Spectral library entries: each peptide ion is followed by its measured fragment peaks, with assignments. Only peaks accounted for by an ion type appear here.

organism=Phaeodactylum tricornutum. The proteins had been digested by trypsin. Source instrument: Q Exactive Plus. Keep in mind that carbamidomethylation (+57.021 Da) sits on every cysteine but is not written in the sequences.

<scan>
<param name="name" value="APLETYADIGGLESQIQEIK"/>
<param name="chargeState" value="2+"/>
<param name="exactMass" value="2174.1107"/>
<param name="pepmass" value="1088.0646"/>
<masses>169.096 171.112 183.149 211.143 216.098 243.133 258.107 260.196 282.179 340.187 350.133 371.230 389.238 411.224 441.233 494.257 500.270 512.269 517.296 630.379 675.330 845.471 861.388 1070.579 1144.618 1201.641 1314.718 1429.755 1500.792 1663.835 1764.893 2007.017</masses>
<heights>53 8 30 47 10 9 8 13 23 67 10 13 10 37 27 19 9 23 42 30 23 20 28 10 26 100 39 52 40 28 25 8</heights>
<assignment>"b2" "int IG" "int PL-CO" "int PL" "int SQ" "int LE" "int QE" "y2" "b3" "int PLE" "int YAD" "y3-H2O" "y3" "b4" "int PLET" "b5-H2O" "y4-NH3" "b5" "y4" "y5" "b6" "y7" "b8" "y9-NH3" "y10" "y11" "y12" "y13" "y14" "y15" "y16" "y18"</assignment>
</scan>
Estimated confidence: almost certain, 99%